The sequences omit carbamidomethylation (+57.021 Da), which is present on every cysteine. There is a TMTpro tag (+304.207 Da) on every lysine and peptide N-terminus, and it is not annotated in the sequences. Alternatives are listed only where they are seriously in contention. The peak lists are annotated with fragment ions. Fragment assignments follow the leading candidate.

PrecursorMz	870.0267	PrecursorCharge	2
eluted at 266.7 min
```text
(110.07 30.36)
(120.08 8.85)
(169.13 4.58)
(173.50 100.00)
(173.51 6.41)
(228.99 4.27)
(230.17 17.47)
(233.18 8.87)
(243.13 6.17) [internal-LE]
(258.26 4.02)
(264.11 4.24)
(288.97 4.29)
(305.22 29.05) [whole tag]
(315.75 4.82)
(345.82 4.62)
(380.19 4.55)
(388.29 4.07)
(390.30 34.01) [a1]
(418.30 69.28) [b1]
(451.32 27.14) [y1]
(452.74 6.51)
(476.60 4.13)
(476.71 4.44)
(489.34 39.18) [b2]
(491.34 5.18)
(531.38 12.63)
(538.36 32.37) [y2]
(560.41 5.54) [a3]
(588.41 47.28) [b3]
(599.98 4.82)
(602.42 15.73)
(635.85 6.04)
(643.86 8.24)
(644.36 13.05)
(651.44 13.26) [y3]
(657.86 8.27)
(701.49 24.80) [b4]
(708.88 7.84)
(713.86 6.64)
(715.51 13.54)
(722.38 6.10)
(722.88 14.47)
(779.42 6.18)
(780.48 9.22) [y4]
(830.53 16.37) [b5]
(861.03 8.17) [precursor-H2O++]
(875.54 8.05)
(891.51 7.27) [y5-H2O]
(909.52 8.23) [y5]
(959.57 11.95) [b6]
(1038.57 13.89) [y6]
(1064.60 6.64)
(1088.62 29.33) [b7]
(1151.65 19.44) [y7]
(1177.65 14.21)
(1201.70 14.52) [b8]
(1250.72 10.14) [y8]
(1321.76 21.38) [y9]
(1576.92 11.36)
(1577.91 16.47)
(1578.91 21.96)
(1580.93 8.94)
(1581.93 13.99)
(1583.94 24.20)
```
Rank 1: IAVLEEELSK
Match probability: 99%
Other candidates: none
Mods: only the fixed ones; Formula: C66[13C]14H137N13[15N]4O24; Calculated mass: 1738.0373 Da; Mass error: +0.9 ppm; Backbone bonds with an ion: 9 of 9; Protein: Kinesin-like protein KIF11 (Kif11, Q6P9P6); Position in protein: 425-434; Species: Mus musculus; Neutral mass: 1738.039 Da

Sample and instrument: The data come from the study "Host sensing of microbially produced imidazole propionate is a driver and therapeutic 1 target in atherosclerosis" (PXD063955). The sample material stems from Mus musculus. Protein digestion was performed with trypsin. Instrument used: Orbitrap Fusion. Fragmentation used: HCD.